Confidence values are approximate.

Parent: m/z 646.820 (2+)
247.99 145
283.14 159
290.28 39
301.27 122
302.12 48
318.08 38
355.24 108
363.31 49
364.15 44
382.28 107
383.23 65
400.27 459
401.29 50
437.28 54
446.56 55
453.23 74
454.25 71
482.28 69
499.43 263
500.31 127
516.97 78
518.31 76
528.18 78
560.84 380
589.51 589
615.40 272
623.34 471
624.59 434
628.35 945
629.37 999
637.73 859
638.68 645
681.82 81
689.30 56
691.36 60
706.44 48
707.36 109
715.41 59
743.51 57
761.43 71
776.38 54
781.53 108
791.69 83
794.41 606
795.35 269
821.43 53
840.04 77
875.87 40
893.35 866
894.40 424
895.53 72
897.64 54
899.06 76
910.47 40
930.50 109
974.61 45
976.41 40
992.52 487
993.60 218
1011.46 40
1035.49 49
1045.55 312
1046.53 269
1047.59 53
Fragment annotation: y3 (363.31); y6 (707.36); y7 (794.41); y8 (893.35); y9 (992.52); y10++ (560.84); y11++ (589.51); b3 (301.27); b4 (400.27); b5 (499.43); b7 (715.41); b9 (930.50); b10 (1045.55); y6-H2O (689.30); y7-H2O (776.38); y9-H2O (974.61); b3-H2O (283.14); b4-H2O (382.28); b5-NH3 (482.28); precursor-H2O++ (637.73); b4 isotope (401.29); y7 isotope (795.35); y8 isotope (894.40); y9 isotope (993.60)
Hits:
* DGKVVSETNDTK: 0.99
Modifications: none
Monoisotopic mass: 1291.6256 Da
Cleavages seen: 9 of 11
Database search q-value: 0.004
Source protein: Keratin, type I cytoskeletal 18 (KRT18, P05783)
Position in protein: 415-426
Protein's organism: Homo sapiens
Specificity: one end was not made by the enzyme
Residues whose order the peaks leave open: T8-N9, T11-K12

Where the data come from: The sample originates from Homo sapiens. Conditions of this sample: strain: MCF-7; material: cells; extract: immunoprecipitate, in-gel trypsin digest. Cleavage enzyme: trypsin. The fragment scans are low resolution (about ±0.5 m/z).